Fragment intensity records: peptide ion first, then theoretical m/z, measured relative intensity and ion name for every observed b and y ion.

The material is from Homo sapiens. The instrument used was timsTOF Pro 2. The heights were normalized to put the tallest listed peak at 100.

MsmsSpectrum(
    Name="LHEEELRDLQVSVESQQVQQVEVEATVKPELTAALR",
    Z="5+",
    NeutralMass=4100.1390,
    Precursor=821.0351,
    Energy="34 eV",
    peaks={380.193: (12, "b3"), 531.325: (25, "y5"), 599.861: (25, "y11++"), 632.320: (29, "b10++"), 635.380: (54, "y12++"), 644.409: (15, "y6"), 681.854: (37, "b11++"), 699.901: (15, "y13++"), 749.435: (31, "y14++"), 751.362: (11, "b6"), 774.904: (24, "b13++"), 813.957: (46, "y15++"), 839.426: (28, "b14++"), 863.491: (35, "y16++"), 870.504: (25, "y8"), 882.942: (37, "b15++"), 927.520: (12, "y17++"), 946.971: (29, "b16++"), 991.549: (29, "y18++"), 1011.000: (100, "b17++"), 1041.084: (23, "y19++"), 1060.535: (12, "b18++"), 1105.113: (25, "y20++"), 1188.593: (16, "b20++"), 1269.753: (23, "y12")}
)

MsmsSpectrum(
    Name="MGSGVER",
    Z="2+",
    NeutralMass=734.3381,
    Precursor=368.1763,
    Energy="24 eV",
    peaks={276.101: (6, "b3"), 304.162: (9, "y2"), 403.230: (3, "y3"), 432.191: (5, "b5"), 460.251: (17, "y4"), 547.283: (49, "y5"), 604.305: (100, "y6")}
)

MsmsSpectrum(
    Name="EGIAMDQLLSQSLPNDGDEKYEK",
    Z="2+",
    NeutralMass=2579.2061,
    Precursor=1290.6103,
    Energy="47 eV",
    peaks={696.356: (100, "y5"), 858.403: (80, "b8"), 868.405: (69, "y7"), 983.432: (34, "y8"), 1186.577: (83, "b11")}
)